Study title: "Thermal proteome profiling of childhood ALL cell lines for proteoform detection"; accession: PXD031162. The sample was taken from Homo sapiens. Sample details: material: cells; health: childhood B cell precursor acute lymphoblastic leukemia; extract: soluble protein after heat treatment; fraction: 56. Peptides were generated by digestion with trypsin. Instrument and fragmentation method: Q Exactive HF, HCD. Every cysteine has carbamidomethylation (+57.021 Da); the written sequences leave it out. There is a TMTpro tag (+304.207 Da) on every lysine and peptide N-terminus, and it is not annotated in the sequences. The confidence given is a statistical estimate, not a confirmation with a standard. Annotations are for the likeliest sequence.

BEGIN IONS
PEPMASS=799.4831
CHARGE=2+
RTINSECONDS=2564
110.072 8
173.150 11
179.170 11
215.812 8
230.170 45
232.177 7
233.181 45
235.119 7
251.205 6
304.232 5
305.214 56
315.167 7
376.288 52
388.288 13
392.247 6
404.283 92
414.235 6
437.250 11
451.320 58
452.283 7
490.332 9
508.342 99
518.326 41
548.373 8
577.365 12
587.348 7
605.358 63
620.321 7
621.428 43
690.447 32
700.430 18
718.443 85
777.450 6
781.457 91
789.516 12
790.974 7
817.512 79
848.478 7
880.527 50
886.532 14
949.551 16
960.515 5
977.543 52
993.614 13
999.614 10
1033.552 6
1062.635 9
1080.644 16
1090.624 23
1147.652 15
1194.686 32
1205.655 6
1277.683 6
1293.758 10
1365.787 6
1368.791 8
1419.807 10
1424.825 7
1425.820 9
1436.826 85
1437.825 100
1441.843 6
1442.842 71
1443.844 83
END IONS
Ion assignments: [(451.320, "y1 +K"), (508.342, "y2 +G"), (621.428, "y3 +L"), (781.457, "y4 +C"), (880.527, "y5 +V"), (993.614, "y6 +L"), (1080.644, "y7 +S"), (1194.686, "y8 +N"), (404.283, "b1 +V"), (518.326, "b2 +N"), (605.358, "b3 +S"), (718.443, "b4 +L"), (817.512, "b5 +V"), (977.543, "b6 +C"), (1090.624, "b7 +L"), (1147.652, "b8 +G"), (1062.635, "y7-H2O"), (587.348, "b3-H2O"), (700.430, "b4-H2O"), (960.515, "b6-NH3"), (376.288, "a1"), (490.332, "a2"), (577.365, "a3"), (690.447, "a4"), (789.516, "a5"), (949.551, "a6"), (790.974, "prec-NH3²⁺"), (315.167, "internal NSL"), (414.235, "internal NSLV"), (305.214, "cleaved tag")]
Match: VNSLVCLGK
Probability: 99%
PTMs: only the fixed ones; Formula: C58[13C]14H126N14[15N]4O19S; Precursor mass error: -0.1 ppm; Bond coverage: 8 of 8; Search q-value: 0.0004; From protein: SCY1-like protein 2 (SCYL2, Q6P3W7); Location: 506-514; Species: Homo sapiens; Stretches of unproven order: none